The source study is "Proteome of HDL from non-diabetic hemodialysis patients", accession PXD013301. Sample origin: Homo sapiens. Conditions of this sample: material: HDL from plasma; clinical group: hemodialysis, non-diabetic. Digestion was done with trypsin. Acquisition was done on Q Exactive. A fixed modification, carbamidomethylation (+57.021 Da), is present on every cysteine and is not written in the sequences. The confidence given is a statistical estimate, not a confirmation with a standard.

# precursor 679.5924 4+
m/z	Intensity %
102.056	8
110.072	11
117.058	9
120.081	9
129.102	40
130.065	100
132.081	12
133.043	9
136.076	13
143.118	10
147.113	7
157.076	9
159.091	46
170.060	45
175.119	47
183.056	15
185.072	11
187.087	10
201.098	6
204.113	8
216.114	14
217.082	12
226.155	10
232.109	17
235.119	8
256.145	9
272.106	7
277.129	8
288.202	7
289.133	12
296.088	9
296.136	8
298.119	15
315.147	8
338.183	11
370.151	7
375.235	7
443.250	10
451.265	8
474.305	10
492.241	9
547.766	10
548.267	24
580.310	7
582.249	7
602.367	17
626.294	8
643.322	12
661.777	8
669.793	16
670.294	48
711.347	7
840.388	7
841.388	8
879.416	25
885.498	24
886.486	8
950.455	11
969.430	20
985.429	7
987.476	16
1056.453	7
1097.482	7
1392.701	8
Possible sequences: {"KCPGSIVGGCVAHPHSWPWQVSLR": 0.90}
Molecular formula: C121H183N37O31S2
Theoretical neutral mass: 2714.3322 Da
Precursor error: +3.0 ppm
Explained intensity: 28%
Bonds covered: 10 of 23
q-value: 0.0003
Species: Homo sapiens
Observed mass: 2714.340 Da
Residues whose order the peaks leave open: K1-C2, P3-I6, G8-H13, P14-W17, P18-W19
Explained peaks: 175.119 y(1), 159.091 Imm-W, 885.498 y(7), 602.367 y(5), 987.476 y(17)(2+), 643.322 b(6), 289.133 b(2), 110.072 Imm-H, 950.455 y(16)-17(2+), 474.305 y(4), 443.250 y(7)(2+), 133.043 Imm-C(cam), 1392.701 y(11), 626.294 b(6)-17, 272.106 b(2)-17, 375.235 y(3), 288.202 y(2)